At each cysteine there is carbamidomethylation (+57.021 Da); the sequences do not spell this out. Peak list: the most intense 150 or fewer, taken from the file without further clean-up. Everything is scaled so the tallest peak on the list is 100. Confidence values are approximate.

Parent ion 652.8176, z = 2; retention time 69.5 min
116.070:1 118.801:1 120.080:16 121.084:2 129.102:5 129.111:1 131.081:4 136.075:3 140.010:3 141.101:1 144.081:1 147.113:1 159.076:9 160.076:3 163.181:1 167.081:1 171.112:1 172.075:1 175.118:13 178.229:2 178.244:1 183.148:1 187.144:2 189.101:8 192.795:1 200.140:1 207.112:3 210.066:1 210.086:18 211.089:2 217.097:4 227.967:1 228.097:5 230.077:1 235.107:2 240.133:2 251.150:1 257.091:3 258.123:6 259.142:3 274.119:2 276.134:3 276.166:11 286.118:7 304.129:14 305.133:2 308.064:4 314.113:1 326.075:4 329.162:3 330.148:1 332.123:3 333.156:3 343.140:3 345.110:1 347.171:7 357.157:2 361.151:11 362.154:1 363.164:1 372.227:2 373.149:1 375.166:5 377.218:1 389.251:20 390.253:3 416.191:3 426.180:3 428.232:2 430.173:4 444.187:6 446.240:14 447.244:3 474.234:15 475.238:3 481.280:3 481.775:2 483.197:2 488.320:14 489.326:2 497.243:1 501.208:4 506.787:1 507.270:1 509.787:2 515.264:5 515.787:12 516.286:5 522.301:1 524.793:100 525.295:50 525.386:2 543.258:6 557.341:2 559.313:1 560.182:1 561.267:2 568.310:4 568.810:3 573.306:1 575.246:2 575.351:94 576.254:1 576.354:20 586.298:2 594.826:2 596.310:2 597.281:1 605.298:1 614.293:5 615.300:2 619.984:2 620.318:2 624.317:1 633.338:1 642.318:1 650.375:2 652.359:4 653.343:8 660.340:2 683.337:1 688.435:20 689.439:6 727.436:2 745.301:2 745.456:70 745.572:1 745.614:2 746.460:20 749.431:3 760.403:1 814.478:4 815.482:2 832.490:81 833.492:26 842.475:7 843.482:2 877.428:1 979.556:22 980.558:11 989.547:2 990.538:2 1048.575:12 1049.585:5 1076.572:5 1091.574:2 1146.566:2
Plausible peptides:
* ASS[+79.9663]FSGISVLTR (confidence 99%)
Modifications: phosphorylation on S3
Theoretical neutral mass: 1303.6173 Da
Mass error: +2.5 ppm
Matched intensity: 68%
Bond coverage: 10 of 11
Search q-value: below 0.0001
Organism: Mus musculus
Neutral mass: 1303.621 Da
Order not fixed by the main ion series: A1-S2
Assigned peaks:
y(1) 175.118
y(2) 276.166
y(3) 389.251
y(4) 488.320
y(5) 575.351
y(6) 688.435
y(7) 745.456
y(8) 832.490
y(9) 979.556
b(2) 159.076
b(3) 326.075
y(2)-NH3 259.142
y(3)-NH3 372.227
y(5)-H2O 557.341
y(8)-H2O 814.478
y(9)-H2O²⁺ 481.280
y(10)-H3PO4 1048.575
y(10)-H3PO4²⁺ 524.793
y(11)-H3PO4²⁺ 568.310
b(3)-H3PO4 228.097
b(3)-H2O 308.064
b(4)-H3PO4 375.166
a(2) 131.081
int(GI) 171.112
int(FS-CO) 207.112
int(FS-H2O) 217.097
int(FS) 235.107
imm F 120.080
imm F+i 121.084
y(3)+i 390.253
y(4)+i 489.326
y(10)-H3PO4²⁺+i 525.295
y(11)-H3PO4²⁺+i 568.810
y(5)+i 576.354
y(6)+i 689.439
y(7)+i 746.460
y(8)-H2O+i 815.482
y(8)+i 833.492
y(9)+i 980.558
y(10)-H3PO4+i 1049.585

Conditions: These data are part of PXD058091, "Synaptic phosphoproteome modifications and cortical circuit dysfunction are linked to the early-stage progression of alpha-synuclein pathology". The sample originates from Mus musculus. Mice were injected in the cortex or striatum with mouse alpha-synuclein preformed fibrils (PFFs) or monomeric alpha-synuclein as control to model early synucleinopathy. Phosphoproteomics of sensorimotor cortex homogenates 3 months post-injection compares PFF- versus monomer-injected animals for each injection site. The sample: strain: C57; material: sensorimotor cortex homogenate; treatment: alpha-synuclein preformed fibrils; time: 3 months post-injection; extract: phosphopeptide enrichment (PolyMAC). Proteolysis: trypsin. Spectra were acquired by HCD fragmentation; the instrument was Orbitrap Fusion Lumos.